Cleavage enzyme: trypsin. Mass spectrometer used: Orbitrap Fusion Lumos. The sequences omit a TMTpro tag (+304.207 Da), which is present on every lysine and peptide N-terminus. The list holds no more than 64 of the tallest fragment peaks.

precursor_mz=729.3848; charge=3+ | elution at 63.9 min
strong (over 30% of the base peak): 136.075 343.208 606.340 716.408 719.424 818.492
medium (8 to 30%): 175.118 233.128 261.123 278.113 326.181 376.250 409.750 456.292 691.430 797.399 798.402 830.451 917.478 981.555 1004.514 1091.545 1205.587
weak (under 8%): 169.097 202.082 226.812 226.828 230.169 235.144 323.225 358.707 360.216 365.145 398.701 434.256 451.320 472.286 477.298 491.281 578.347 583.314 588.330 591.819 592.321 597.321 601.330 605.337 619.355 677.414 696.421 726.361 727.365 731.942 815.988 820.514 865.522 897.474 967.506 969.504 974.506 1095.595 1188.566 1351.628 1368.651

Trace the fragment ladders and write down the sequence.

The neutral mass calculated from the precursor m/z 729.3848 and charge 3+ is 2185.133 Da.

y series, read from the C-terminus, starting from water plus a proton (19.018):
y1 175.118: +156.100 = R
y3 343.208: +168.090 = a gap, perhaps A + P
y4 456.292: +113.084 = L/I
y5 619.355: +163.063 = Y
y6 716.408: +97.053 = P
y7 830.451: +114.043 = N
y8 917.478: +87.027 = S
y9 1004.514: +87.036 = S
y10 1091.545: +87.031 = S
y11 1205.587: +114.042 = N
y12 1368.651: +163.064 = Y
Step from the last y ion to MH+: 817.49 = an unassigned stretch

Here is the b series, read from the N-terminus and starting from a proton (1.007):
b1 376.250: +375.243 = A with the terminal +304.21
b2 477.298: +101.048 = T
b3 606.340: +129.042 = E
b4 719.424: +113.084 = L/I
b5 818.492: +99.068 = V
b6 981.555: +163.063 = Y
b7 1095.595: +114.040 = N

Partial sequence: ATELVYNSSSNPYL(168.090 Da)R. Any L could be I.

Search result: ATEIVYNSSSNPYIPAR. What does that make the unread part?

168.090 = PA (calculated 168.090)
The peptide's calculated mass is 2185.134 Da.

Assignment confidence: near certain
Labelled peaks:
ion	m/z
y1	175.118
y3	343.208
y4	456.292
y5	619.355
y6	716.408
y6^2	358.707
y7	830.451
y8	917.478
y9	1004.514
y10	1091.545
y11	1205.587
y12	1368.651
b1	376.250
b2	477.298
b3	606.340
b4	719.424
b5	818.492
b6	981.555
b7	1095.595
y3-17	326.181
y11-17	1188.566
y12-17	1351.628
b3-18	588.330
a3	578.347
a4	691.430
PA internal	169.097
NS internal	202.082
PY-28 internal	233.128
PY internal	261.123
YN internal	278.113
YNS internal	365.145
imm Y	136.075